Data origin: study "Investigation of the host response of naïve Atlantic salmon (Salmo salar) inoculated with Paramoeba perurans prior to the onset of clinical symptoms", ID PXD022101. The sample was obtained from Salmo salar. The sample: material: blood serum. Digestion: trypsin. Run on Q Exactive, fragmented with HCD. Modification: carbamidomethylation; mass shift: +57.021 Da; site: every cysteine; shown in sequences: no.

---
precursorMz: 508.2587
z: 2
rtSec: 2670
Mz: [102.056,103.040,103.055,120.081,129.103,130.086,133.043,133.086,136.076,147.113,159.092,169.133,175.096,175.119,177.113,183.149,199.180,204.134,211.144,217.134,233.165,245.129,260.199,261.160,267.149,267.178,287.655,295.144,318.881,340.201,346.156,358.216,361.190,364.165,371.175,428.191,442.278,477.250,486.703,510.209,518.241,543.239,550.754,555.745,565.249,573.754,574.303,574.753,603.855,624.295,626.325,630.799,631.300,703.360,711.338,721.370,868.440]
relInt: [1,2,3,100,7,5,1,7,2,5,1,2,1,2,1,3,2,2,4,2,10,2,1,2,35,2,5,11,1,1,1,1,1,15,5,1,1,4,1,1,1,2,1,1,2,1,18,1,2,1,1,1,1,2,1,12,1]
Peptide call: FFFPLCGK
Match confidence: secure
Elemental formula: C51H70N10O10S
Error: +3.1 ppm
Order not shown by the fragments: none
Peak annotations:
* 120.08 = immonium F
* 129.10 = y1-H2O
* 130.09 = y1-NH3
* 133.04 = immonium C(cam)
* 147.11 = y1
* 183.15 = PL-CO internal
* 204.13 = y2
* 211.14 = PL internal
* 217.13 = FP-CO internal
* 245.13 = FP internal
* 267.15 = a2
* 287.66 = y5(2+)
* 295.14 = b2
* 346.16 = y3-H2O
* 358.22 = FPL internal
* 361.19 = y6(2+)
* 364.17 = y3
* 371.18 = PLC internal
* 477.25 = y4
* 518.24 = FPLC internal
* 574.30 = y5
* 721.37 = y6
* 868.44 = y7